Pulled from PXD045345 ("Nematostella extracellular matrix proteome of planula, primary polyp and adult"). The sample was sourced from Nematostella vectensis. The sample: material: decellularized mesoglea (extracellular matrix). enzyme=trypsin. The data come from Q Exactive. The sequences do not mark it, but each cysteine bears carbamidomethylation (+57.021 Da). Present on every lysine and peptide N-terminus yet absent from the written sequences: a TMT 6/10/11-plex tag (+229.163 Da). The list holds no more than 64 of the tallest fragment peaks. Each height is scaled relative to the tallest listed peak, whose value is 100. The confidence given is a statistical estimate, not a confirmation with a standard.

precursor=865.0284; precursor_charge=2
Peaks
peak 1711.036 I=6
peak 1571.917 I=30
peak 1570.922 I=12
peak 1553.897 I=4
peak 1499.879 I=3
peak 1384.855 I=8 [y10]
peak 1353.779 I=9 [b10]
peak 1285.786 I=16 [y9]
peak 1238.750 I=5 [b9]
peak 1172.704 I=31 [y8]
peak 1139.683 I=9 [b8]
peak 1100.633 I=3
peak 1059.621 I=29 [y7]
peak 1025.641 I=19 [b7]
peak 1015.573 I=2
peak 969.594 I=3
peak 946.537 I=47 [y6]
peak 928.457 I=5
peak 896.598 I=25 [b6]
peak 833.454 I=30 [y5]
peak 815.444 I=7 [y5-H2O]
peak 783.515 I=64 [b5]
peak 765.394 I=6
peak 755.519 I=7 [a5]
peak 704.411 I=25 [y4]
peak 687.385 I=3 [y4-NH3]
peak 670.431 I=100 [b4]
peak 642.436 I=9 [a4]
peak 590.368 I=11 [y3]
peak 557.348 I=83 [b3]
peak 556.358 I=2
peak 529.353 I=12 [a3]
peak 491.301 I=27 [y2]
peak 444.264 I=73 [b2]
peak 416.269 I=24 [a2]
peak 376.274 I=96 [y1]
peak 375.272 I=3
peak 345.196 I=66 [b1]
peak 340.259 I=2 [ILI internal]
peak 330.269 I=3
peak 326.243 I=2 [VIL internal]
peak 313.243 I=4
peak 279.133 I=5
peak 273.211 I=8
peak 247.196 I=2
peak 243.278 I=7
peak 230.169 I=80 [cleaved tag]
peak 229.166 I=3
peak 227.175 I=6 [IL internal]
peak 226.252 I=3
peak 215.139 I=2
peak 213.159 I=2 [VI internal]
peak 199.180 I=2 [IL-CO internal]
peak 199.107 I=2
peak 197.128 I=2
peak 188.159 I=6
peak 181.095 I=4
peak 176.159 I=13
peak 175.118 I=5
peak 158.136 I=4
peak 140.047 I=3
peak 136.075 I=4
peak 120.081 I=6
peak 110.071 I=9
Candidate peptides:
#1 DVILIIENVDK, near certain, 99%
Modified residues: only the fixed ones | Calculated mass: 1728.0439 Da | Mass error: -0.9 ppm | Bonds covered: 10 of 10 | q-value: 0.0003 | Source protein: Death domain-containing protein (NEMVEDRAFT_v1g246634, A7SPQ9) | Species: Nematostella vectensis | Residues the ladder does not order: none